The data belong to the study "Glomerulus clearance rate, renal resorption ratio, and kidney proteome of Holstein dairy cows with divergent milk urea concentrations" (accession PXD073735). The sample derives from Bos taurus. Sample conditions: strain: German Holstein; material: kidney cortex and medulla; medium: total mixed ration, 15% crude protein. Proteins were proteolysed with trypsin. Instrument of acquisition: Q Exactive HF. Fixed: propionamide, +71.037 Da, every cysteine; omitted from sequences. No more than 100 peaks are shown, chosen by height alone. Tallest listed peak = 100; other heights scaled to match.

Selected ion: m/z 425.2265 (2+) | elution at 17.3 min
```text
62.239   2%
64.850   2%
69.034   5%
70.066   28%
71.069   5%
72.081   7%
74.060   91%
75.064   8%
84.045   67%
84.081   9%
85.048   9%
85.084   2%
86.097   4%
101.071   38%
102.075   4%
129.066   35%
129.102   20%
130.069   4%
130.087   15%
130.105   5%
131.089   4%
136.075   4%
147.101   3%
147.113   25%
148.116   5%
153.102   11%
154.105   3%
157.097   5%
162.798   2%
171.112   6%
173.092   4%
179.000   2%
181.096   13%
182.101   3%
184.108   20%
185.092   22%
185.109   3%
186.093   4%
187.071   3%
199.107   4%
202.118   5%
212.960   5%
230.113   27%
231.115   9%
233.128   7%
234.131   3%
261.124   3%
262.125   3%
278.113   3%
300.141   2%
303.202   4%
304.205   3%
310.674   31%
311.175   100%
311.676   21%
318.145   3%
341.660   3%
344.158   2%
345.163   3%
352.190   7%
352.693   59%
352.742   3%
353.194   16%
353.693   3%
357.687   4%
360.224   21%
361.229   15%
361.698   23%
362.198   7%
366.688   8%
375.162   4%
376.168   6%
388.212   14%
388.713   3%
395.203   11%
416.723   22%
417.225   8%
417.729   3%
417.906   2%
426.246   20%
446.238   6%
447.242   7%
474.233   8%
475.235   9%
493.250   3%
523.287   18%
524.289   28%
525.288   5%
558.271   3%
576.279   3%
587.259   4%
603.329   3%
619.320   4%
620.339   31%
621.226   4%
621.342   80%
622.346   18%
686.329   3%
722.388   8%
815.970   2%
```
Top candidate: GATPYGGVK (prob. 99%)
Molecular formula: C38H60N10O12
Calculated mass: 848.4392 Da
Precursor error: -0.9 ppm
Intensity explained: 38%
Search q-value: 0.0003
From protein: Acetyl-CoA acetyltransferase, mitochondrial (ACAT1, Q29RZ0)
Protein positions: 161-169
Protein's organism: Bos taurus
Observed mass: 848.438 Da
Stretches of unproven order: G1-A2, G7-V8
Explained peaks: y1 147.113 | y3 303.202 | y4 360.224 | y5 523.287 | y6 620.339 | y6^2 310.674 | b2 129.066 | b3 230.113 | y1-H2O 129.102 | y1-NH3 130.087 | y7-H2O^2 352.190 | a2 101.071 | a3 202.118 | int YGG 278.113 | int PYG 318.145 | int PYGGV 474.233 | imm P 70.066 | imm V 72.081 | imm T 74.060 | imm K-NH3 84.081 | imm Y 136.075 | imm P isotope 71.069 | imm T isotope 75.064 | a2 isotope 102.075 | b2 isotope 130.069 | y1-H2O isotope 130.105 | y1-NH3 isotope 131.089 | y1 isotope 148.116 | b3 isotope 231.115